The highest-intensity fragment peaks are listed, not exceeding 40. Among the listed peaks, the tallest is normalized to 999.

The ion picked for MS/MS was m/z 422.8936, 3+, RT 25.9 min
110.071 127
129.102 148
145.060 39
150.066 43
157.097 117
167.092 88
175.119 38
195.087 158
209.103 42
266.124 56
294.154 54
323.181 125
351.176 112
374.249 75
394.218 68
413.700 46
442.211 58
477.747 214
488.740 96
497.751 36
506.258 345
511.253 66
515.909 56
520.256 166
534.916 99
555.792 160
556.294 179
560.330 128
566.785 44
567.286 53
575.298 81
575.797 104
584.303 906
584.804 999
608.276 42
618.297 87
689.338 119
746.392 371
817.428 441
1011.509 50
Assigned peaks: immonium H = 110.071, a2 = 129.102, b2 = 157.097, int GH-CO = 167.092, int GH = 195.087, int HA = 209.103, int GHA = 266.124, int VGH = 294.154, int GVGH = 351.176, y3 = 374.249, y8^2 = 477.747, y9^2 = 506.258, y10^2 = 555.792, y10^2 isotope = 556.294, y4 = 560.330, y11-H2O^2 = 575.298, y11-H2O^2 isotope = 575.797, y11^2 = 584.303, y11^2 isotope = 584.804, b8-H2O = 689.338, y6 = 746.392, y7 = 817.428, y9 = 1011.509
Likeliest peptide: VGVGHAGEWARK
Confidence: 0.99
PTMs: none
Chemical formula: C56H87N19O15
Calculated monoisotopic mass: 1265.6629 Da
From protein: DNA-3-methyladenine glycosylase (MPG, P29372)
Residues: 262-273
Measured neutral mass: 1265.659 Da
Residues whose order the peaks leave open: G7-E8, A10-K12

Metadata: Organism(s): Homo sapiens. The digestion used trypsin. Fragmentation method: HCD.